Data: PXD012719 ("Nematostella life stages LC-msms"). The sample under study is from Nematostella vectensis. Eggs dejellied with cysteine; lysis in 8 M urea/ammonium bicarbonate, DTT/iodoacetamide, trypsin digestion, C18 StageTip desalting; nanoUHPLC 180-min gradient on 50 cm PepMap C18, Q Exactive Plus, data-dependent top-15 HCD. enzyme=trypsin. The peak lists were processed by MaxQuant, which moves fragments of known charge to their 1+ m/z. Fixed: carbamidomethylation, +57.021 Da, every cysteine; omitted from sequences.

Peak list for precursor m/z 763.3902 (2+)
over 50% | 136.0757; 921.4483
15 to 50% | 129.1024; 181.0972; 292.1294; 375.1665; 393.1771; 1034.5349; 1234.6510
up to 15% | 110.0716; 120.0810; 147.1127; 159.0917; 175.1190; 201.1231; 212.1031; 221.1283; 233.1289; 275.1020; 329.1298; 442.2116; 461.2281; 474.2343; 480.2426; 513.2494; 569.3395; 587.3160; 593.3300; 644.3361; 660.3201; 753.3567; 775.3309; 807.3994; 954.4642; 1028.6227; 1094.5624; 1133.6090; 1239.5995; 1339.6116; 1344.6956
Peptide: YQTVLPACLAFDK
Est. probability: 0.99
Molecular formula: C70H108N16O20S
Calculated monoisotopic mass: 1524.7647 Da
Precursor mass error: +0.8 ppm
Share of listed intensity explained: 78%
Cleavages seen: 8 of 12
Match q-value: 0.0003
Peak identities: 921.45 -> y8 | 136.08 -> imm. Y | 292.13 -> b2 | 1234.65 -> y11 | 1034.53 -> y9 | 129.10 -> y1-H2O | 375.17 -> b3-H2O | 393.18 -> b3 | 474.23 -> b4-H2O | 275.10 -> b2-NH3 | 120.08 -> imm. F | 513.25 -> internal-PACLA | 201.12 -> internal-TV | 1133.61 -> y10 | 753.36 -> y6 | 480.24 -> y4 | 329.13 -> internal-PAC | 147.11 -> y1 | 442.21 -> internal-LPAC | 461.23 -> y8++ | 593.33 -> y5 | 587.32 -> b5-H2O | 660.32 -> internal-PACLAF | 1344.70 -> y12-H2O